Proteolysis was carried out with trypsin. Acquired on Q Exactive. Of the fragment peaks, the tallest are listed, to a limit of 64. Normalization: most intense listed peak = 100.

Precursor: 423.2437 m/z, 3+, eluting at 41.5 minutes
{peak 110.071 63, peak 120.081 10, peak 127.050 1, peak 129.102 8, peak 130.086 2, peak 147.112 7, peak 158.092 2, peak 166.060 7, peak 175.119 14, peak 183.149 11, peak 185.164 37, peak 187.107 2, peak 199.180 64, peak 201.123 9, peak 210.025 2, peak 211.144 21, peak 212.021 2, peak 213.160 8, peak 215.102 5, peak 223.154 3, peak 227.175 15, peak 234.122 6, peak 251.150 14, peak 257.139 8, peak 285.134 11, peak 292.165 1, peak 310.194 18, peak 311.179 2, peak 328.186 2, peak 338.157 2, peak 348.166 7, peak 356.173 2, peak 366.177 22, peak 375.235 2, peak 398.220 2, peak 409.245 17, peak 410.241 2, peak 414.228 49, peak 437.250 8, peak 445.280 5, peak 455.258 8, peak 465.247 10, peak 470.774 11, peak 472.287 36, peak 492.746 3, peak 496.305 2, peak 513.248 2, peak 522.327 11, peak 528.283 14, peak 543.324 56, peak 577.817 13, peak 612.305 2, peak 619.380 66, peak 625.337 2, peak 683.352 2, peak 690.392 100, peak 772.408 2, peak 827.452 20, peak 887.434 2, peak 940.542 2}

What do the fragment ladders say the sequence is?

Precursor at m/z 423.2437 and 3+, hence neutral mass 1266.709 Da.

Starting from water plus a proton (19.018), the y series reads from the C-terminus:
y1 175.119: +156.101 = R
y3 375.235: +200.116 = a gap that fits L/I + S, or T + V (order open)
y4 472.287: +97.052 = P
y5 543.324: +71.037 = A
y6 690.392: +147.068 = F
y7 827.452: +137.060 = H
y8 940.542: +113.090 = L/I
From the last y ion to the intact peptide (MH+): 327.17 = an unread stretch

Reading from the N-terminal end, the b series starts at a proton (1.007):
b2 213.160: +212.153 = a gap that fits L/I + V (order open)
b3 328.186: +115.026 = D

Result: {212.153}DLHFAP{200.116}R, incomplete where a mass is shown. Read L as L or I.

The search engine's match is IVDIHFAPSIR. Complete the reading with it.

212.153 = IV (calculated 212.152)
200.116 = SI (calculated 200.116)
Peptide mass: 1266.708 Da (calculated).

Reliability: almost certain, 99%
Peak labels: 690.392 (y6); 110.071 (imm(H)); 543.324 (y5); 414.228 (y7(2+)); 185.164 (a2); 472.287 (y4); 366.177 (internal DIH); 827.452 (y7); 175.119 (y1); 251.150 (internal IH); 528.283 (y9(2+)); 577.817 (y10(2+)); 470.774 (y8(2+)); 285.134 (internal HF); 465.247 (internal VDIH); 120.081 (imm(F)); 201.123 (internal SI); 213.160 (b2); 455.258 (y4-17); 257.139 (internal HF-28); 215.102 (internal VD); 223.154 (internal IH-28); 513.248 (internal DIHF); 398.220 (internal IHF); 187.107 (internal VD-28); 328.186 (b3); 158.092 (y1-17); 356.173 (internal HFA); 940.542 (y8); 375.235 (y3)